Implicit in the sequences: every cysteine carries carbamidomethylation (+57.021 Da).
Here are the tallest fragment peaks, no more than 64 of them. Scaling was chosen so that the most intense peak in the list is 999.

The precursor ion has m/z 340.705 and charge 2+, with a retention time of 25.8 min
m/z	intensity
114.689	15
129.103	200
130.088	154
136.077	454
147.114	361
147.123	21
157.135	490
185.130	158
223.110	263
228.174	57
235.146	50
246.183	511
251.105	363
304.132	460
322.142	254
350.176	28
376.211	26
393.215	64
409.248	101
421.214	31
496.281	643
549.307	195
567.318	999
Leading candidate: LASYVK [99%]
Mods: none; Molecular formula: C32H53N7O9; Monoisotopic mass: 679.3905 Da; Observed mass: 679.395 Da
Fragment matches: 129.10 y1-H2O, 130.09 y1-NH3, 136.08 imm(Y), 147.11 y1, 157.14 a2, 185.13 b2, 223.11 int(SY-CO), 228.17 y2-H2O, 246.18 y2, 251.11 int(SY), 304.13 int(ASY-H2O), 322.14 int(ASY), 350.18 int(SYV), 409.25 y3, 421.21 int(ASYV), 496.28 y4, 549.31 y5-H2O, 567.32 y5

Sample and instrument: Sample organism: Homo sapiens. Protease for the digest: trypsin. Fragment ions were generated by HCD.